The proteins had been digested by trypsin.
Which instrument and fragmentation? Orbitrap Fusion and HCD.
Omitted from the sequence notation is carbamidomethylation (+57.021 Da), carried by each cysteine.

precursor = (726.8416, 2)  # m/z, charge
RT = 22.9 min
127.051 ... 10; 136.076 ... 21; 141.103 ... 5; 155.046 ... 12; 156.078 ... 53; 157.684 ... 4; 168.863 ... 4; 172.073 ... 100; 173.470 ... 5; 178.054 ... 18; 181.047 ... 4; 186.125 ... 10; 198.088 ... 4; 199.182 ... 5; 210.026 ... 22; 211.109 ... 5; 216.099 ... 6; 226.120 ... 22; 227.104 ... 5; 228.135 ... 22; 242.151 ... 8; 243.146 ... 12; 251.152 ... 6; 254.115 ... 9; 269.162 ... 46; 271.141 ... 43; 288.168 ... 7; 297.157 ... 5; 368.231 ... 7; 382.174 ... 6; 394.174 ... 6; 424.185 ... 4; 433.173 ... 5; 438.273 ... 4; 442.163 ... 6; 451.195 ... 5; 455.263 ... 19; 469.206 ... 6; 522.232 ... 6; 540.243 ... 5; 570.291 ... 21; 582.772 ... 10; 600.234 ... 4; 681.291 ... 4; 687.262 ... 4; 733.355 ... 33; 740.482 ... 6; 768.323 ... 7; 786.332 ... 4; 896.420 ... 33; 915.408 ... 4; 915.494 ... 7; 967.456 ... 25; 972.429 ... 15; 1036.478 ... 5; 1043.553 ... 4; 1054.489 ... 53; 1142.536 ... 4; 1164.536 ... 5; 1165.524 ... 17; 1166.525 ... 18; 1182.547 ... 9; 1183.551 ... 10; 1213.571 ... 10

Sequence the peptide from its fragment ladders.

Precursor neutral mass is 1451.669 Da (m/z 726.8416, charge state 2+).

Beginning at water plus a proton (19.018), read the y ions from the C-terminus:
y1 156.078: +137.060 = H
y2 269.162: +113.084 = L/I
y3 368.231: +99.069 = V
y4 455.263: +87.032 = S
y5 570.291: +115.028 = D
y6 733.355: +163.064 = Y
y7 896.420: +163.065 = Y
y8 967.456: +71.036 = A
y9 1054.489: +87.033 = S
y10 1182.547: +128.058 = Q
MH+ exceeds the last y ion by 270.13, corresponding to maybe N + R; order not shown

b fragments, read from the N-terminus, starting with one proton (1.007):
b2 172.073: +171.066 = maybe G + N; order not shown
b3 271.141: +99.068 = V

From these steps alone: [171.066 Da]VQSAYYDSVLH. Read L as L or I.

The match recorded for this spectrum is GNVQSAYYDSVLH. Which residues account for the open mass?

The gap of 171.066 is GN, calculated 171.064.
Calculated mass 1451.668 Da; observed 1451.669 Da.

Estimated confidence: 99%
Assignments:
  156.078 y1
  269.162 y2
  368.231 y3
  455.263 y4
  570.291 y5
  733.355 y6
  896.420 y7
  967.456 y8
  1054.489 y9
  1182.547 y10
  172.073 b2
  271.141 b3
  251.152 y2-H2O
  1036.478 y9-H2O
  1164.536 y10-H2O
  1165.524 y10-NH3
  582.772 y10-H2O++
  155.046 b2-NH3
  254.115 b3-NH3
  382.174 b4-NH3
  469.206 b5-NH3
  540.243 b6-NH3
  1166.525 b11-H2O
  243.146 a3
  198.088 int QS-H2O
  216.099 int QS
  228.135 int VQ
  442.163 int YYD
  136.076 imm. Y
  1183.551 y10 13C